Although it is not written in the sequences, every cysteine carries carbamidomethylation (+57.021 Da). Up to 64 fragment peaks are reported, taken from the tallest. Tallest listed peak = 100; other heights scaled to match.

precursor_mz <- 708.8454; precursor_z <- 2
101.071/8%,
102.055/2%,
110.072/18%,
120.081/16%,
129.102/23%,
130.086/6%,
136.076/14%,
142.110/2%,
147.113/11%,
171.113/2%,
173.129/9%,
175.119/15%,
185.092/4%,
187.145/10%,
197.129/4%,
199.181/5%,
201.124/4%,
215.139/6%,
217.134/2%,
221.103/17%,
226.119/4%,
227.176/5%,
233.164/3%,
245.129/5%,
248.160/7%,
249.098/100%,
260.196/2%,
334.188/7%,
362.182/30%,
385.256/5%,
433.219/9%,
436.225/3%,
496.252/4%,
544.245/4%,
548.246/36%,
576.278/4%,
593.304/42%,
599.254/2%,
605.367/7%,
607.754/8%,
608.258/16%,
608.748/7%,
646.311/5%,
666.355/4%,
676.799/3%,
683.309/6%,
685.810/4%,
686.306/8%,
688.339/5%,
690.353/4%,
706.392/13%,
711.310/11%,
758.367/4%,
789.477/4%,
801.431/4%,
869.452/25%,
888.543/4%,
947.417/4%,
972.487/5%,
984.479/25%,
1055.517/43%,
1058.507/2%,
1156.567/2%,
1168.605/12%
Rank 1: (-17.03)-QHIADYLPSYAR
ID confidence: 99%
Modified residues: cyclisation to pyroglutamate on the N-terminus; Chemical formula: C65H93N17O19; Error: -5.0 ppm; Backbone bonds with an ion: 8 of 11; Protein: Long-chain fatty acid transport protein 2 (SLC27A2, O14975); Observed mass: 1415.676 Da
Explained peaks: [(175.119, "y(1) +R"), (496.252, "y(4) +SYA"), (593.304, "y(5) +P"), (706.392, "y(6) +L"), (869.452, "y(7) +Y"), (984.479, "y(8) +D"), (1055.517, "y(9) +A"), (1168.605, "y(10) +I"), (249.098, "b(2) +(-17.03)-QH"), (362.182, "b(3) +I"), (433.219, "b(4) +A"), (548.246, "b(5) +D"), (711.310, "b(6) +Y"), (576.278, "y(5)-17"), (221.103, "a(2)"), (334.188, "a(3)"), (185.092, "int PS"), (101.071, "Q immonium"), (110.072, "H immonium"), (136.076, "Y immonium")]

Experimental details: The analysed material came from Homo sapiens. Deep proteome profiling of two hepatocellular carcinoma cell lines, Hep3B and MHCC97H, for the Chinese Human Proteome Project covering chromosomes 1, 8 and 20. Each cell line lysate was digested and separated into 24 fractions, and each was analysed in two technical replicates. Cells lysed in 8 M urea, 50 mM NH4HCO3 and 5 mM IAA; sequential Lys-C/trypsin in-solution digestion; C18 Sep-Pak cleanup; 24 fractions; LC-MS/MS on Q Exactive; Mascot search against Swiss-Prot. Conditions of this sample: run type: fraction series; strain: Hep3B; material: cells; health: hepatocellular carcinoma; method: Q Exactive, data-dependent LC-MS/MS; fraction: fraction 10. Fragmentation was done with HCD.